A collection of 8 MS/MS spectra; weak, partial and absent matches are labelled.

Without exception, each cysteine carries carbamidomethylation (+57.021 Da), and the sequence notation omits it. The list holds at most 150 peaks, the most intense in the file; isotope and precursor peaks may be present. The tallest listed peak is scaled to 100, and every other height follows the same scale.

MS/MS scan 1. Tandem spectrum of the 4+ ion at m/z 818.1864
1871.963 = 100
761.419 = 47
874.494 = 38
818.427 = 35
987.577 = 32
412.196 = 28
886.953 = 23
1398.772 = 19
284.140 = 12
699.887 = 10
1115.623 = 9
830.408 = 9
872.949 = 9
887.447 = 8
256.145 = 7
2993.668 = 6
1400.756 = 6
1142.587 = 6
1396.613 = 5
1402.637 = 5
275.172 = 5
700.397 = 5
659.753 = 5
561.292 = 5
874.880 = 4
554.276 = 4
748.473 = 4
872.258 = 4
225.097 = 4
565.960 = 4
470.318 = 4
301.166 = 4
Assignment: DDRIVITEIEHHSNIVPWQILTQEKGAK, 90%
Modified residues: none
Formula: C145H233N41O45
Theoretical neutral mass: 3268.7204 Da
Precursor neutral mass: 3268.716 Da
Assignments: 225.097 internal-HS | 256.145 internal-PW-CO | 275.172 y3 | 284.140 internal-PW | 412.196 internal-PWQ | 699.887 y12^2 | 761.419 y7 | 830.408 b14^2 | 874.494 y8 | 886.953 b15^2 | 887.447 b15^2 M+1 | 987.577 y9 | 1115.623 y10 | 1398.772 y12 | 1871.963 b16

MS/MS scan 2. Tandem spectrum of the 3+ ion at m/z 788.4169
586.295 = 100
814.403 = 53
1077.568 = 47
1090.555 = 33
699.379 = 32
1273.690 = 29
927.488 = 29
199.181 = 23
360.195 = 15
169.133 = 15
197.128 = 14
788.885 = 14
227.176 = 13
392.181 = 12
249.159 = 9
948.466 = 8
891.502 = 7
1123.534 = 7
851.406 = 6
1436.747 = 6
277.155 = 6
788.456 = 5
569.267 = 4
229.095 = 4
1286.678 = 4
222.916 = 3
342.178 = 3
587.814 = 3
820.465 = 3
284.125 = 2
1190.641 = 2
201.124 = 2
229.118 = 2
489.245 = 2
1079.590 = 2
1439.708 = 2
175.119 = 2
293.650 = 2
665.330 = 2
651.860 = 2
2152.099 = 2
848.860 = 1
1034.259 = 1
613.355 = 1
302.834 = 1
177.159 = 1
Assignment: LLSGLAGHAAGEPVYIDIPEANR, 99%
Modified residues: none
Formula: C105H167N29O33
Theoretical neutral mass: 2362.2281 Da
Precursor neutral mass: 2362.229 Da
Assignments: 169.133 internal-PV-CO | 175.119 y1 | 197.128 internal-PV | 199.181 a2 | 201.124 internal-LS | 227.176 b2 | 229.118 internal-ID | 249.159 internal-YI-CO | 277.155 internal-YI | 284.125 internal-GEP | 293.650 y5^2 | 360.195 y3 | 392.181 internal-YID | 489.245 y4 | 569.267 y5-NH3 | 586.295 y5 | 587.814 b13^2 | 699.379 y6 | 814.403 y7 | 820.465 b9 | 891.502 b10 | 927.488 y8 | 1077.568 b12 | 1090.555 y9 | 1273.690 b14 | 1286.678 y11 | 1436.747 b15

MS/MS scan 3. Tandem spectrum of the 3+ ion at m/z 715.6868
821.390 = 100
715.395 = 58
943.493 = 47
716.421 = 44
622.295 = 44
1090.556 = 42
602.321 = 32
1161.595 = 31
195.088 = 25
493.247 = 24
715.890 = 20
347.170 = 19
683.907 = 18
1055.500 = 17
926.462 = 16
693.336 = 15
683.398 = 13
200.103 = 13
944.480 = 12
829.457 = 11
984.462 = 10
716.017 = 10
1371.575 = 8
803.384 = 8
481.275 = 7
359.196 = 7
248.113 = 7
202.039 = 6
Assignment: HGANLEAQYAFNNISRPDK, 99%
Modified residues: none
Formula: C93H141N29O30
Theoretical neutral mass: 2144.0399 Da
Precursor neutral mass: 2144.039 Da
Assignments: 195.088 b2 | 200.103 internal-AQ | 248.113 b3-H2O | 347.170 b7^2 | 359.196 y3 | 493.247 b5 | 602.321 y5 | 622.295 b6 | 693.336 b7 | 803.384 b8-H2O | 821.390 b8 | 829.457 y7 | 926.462 y8-NH3 | 943.493 y8 | 984.462 b9 | 1055.500 b10 | 1090.556 y9 | 1161.595 y10

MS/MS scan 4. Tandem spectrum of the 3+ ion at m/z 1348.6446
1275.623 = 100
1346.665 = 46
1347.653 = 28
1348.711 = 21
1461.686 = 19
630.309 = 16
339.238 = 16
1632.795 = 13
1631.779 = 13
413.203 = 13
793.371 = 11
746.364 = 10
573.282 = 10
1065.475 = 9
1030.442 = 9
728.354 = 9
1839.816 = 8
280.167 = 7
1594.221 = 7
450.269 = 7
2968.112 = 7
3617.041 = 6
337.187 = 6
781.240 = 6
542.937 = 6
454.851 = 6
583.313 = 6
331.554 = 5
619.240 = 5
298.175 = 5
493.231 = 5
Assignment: LGPVTDYLSINENECDHLASALGLDAPLGTNYGPDDVK, 90%
Modified residues: only the fixed ones
Formula: C175H271N45O63S
Theoretical neutral mass: 4042.9106 Da
Precursor neutral mass: 4042.912 Da
Assignments: 280.167 internal-PVT-H2O | 298.175 internal-PVT | 413.203 internal-PVTD | 450.269 b5-H2O | 493.231 internal-TDYL | 573.282 y5 | 583.313 b6 | 630.309 y6 | 728.354 b7-H2O | 746.364 b7 | 793.371 y7 | 1065.475 y10 | 1275.623 y12 | 1346.665 y13 | 1461.686 y14 | 1631.779 y16 | 1632.795 y16 M+1

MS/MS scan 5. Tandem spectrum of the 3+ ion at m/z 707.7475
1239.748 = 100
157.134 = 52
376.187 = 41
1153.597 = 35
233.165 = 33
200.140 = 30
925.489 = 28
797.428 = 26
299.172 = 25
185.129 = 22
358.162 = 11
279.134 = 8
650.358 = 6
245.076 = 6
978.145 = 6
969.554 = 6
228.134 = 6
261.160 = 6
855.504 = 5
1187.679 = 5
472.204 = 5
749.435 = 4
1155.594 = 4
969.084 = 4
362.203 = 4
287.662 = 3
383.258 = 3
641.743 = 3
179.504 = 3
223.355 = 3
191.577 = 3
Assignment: ALNLDELLPGVKNIVAVASGK, 90%
Modified residues: none
Formula: C95H165N25O29
Theoretical neutral mass: 2120.2205 Da
Precursor neutral mass: 2120.221 Da
Assignments: 157.134 a2 | 185.129 b2 | 200.140 internal-LN-CO | 228.134 internal-LN | 245.076 internal-DE | 299.172 b3 | 358.162 internal-LDE | 362.203 y4 | 472.204 internal-NLDE | 855.504 y17^2 | 1239.748 y13

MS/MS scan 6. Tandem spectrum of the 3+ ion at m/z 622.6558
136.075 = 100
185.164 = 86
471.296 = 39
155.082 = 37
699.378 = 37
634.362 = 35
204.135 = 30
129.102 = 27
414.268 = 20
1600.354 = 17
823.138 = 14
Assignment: VIDEIEYELQYGPLGK, 90%
Modified residues: none
Formula: C86H132N18O28
Theoretical neutral mass: 1864.9458 Da
Precursor neutral mass: 1864.946 Da
Assignments: 129.102 y1-H2O | 136.075 imm(Y) | 155.082 internal-GP | 185.164 a2 | 204.135 y2 | 414.268 y4 | 471.296 y5 | 634.362 y6

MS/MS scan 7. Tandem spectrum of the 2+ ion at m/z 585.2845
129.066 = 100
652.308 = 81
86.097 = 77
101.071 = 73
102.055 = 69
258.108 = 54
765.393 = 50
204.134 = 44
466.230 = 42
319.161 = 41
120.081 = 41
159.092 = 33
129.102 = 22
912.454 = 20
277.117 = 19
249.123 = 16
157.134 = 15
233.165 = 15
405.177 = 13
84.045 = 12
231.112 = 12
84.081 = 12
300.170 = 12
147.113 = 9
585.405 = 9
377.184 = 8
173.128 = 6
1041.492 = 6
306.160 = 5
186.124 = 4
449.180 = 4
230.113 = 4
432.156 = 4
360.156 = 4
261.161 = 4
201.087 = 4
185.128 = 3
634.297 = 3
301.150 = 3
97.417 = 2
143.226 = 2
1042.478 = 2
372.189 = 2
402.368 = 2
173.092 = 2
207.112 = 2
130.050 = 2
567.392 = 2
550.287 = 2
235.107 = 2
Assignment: GAEFIWFDGK, 99%
Modified residues: none
Formula: C57H76N12O15
Theoretical neutral mass: 1168.5553 Da
Precursor neutral mass: 1168.554 Da
Assignments: 84.045 imm(E-H2O) | 84.081 imm(K-NH3) | 86.097 imm(L/I) | 101.071 a2 | 102.055 imm(E) | 120.081 imm(F) | 129.066 b2 | 129.102 y1-H2O | 147.113 y1 | 159.092 imm(W) | 173.092 internal-AE-CO | 186.124 y2-H2O | 201.087 internal-AE | 204.134 y2 | 230.113 a3 | 233.165 internal-FI-CO | 249.123 internal-EF-CO | 258.108 b3 | 261.161 internal-FI | 277.117 internal-EF | 300.170 internal-IW | 301.150 y3-H2O | 319.161 y3 | 377.184 a4 | 405.177 b4 | 449.180 internal-WFD | 466.230 y4 | 634.297 y5-H2O | 652.308 y5 | 765.393 y6 | 912.454 y7

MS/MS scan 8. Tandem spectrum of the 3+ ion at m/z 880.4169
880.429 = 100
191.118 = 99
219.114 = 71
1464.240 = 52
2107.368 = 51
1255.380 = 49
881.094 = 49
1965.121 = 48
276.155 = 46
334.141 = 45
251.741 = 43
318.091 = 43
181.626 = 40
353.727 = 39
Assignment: FADDSPDGKWPSRHVAPEEELEK, 60%
Precursor neutral mass: 2638.229 Da
Assignments: 191.118 a2 | 219.114 b2 | 276.155 y2 | 318.091 internal-DDS | 334.141 b3

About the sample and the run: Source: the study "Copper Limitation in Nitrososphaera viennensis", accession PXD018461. Source species: Nitrososphaera viennensis EN76. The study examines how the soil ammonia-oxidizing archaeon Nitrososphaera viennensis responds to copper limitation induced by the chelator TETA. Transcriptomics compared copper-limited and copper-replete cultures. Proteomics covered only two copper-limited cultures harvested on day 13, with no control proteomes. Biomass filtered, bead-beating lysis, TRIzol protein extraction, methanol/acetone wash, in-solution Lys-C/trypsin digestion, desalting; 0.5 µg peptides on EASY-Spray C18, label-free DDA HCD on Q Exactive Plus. Proteolysis: trypsin. The instrument used was Q Exactive Plus. These are deconvoluted peaks, so an ion of higher charge, the precursor included, can appear at its 1+ m/z.